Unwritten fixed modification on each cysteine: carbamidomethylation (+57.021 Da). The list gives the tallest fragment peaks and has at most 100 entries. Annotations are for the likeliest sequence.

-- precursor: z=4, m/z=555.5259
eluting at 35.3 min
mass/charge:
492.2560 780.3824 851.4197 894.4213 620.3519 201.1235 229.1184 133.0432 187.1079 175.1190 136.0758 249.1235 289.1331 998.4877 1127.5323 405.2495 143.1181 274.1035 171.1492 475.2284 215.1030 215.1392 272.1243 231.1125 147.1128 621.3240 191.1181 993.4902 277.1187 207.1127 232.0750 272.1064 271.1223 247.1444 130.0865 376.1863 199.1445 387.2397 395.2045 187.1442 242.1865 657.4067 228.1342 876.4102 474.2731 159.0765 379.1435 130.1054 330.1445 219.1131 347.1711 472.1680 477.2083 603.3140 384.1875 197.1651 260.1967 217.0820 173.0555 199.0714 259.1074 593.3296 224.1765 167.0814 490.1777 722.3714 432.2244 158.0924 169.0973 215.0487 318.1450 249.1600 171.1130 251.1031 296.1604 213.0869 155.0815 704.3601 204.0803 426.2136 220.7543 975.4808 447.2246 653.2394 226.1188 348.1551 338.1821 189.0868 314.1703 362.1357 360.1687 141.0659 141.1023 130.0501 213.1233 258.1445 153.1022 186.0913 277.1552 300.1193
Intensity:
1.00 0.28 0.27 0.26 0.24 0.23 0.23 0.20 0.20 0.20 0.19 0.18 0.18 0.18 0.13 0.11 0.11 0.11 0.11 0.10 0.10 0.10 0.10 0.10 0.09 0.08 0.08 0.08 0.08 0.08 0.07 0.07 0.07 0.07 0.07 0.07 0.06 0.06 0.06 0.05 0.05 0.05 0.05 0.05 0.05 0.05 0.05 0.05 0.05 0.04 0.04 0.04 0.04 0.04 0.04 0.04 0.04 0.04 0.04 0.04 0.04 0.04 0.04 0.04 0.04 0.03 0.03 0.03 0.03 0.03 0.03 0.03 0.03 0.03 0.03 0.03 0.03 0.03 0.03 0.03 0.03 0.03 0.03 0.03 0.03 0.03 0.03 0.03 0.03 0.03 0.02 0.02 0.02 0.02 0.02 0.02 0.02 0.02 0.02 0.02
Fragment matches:
mz,ion
133.0432,immonium C(cam)
136.0758,immonium Y
141.0659,internal TG-H2O
155.0815,internal PG
158.0924,y1-NH3
159.0765,internal TG
171.1492,internal VV-CO
173.0555,internal GD
175.1190,y1
187.1079,internal DV-CO
189.0868,internal SE-CO
191.1181,internal FA-CO
199.0714,internal SE-H2O
199.1445,internal VV
201.1235,internal VE-CO
204.0803,internal AC-CO
215.1030,internal DV
217.0820,internal SE
219.1131,internal FA
224.1765,b2-H2O
229.1184,internal VE
232.0750,internal AC
242.1865,b2
249.1235,internal EF-CO
249.1600,internal LY-CO
251.1031,internal YS
259.1074,internal EF-H2O
272.1243,internal GDV
274.1035,internal TGD
277.1187,internal EF
277.1552,internal LY
289.1331,internal CK
314.1703,internal DVV
318.1450,internal PGY
330.1445,internal EFA-H2O
338.1821,y2
348.1551,internal EFA
360.1687,internal ACK
376.1863,internal VEF
379.1435,internal FAC
387.2397,b3-H2O
395.2045,y3
405.2495,b3
426.2136,y7++
447.2246,internal VEFA
474.2731,b4-H2O
475.2284,y4-NH3
492.2560,y4
593.3296,a5
603.3140,b5-H2O
620.3519,y5
621.3240,b5
704.3601,b6-H2O
722.3714,b6
780.3824,y6
851.4197,y7
876.4102,b8-H2O
894.4213,b8
975.4808,b9-H2O
993.4902,b9
998.4877,y8
1127.5323,y9
Top hit: KLYSETGDVVEFACKPGYR
How sure: very strong, 99%
Formula: C99H151N25O31S
Error: +0.7 ppm
Share of listed intensity explained: 79%
Measured neutral mass: 2218.074 Da

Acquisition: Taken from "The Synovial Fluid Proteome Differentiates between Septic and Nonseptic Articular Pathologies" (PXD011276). Species of origin: Equus caballus. Synovial fluid treated with hyaluronidase, low-abundance proteins enriched with ProteoMiner beads, on-bead trypsin digestion with RapiGest; nano-LC C18 2 h gradient, Q Exactive HF positive DDA top12 HCD; Progenesis QI label-free quantification. Recorded for this sample: material: synovial fluid; health: healthy; collection: post mortem, abattoir; extract: ProteoMiner low-abundance protein enrichment, on-bead tryptic digest. The digesting enzyme was trypsin.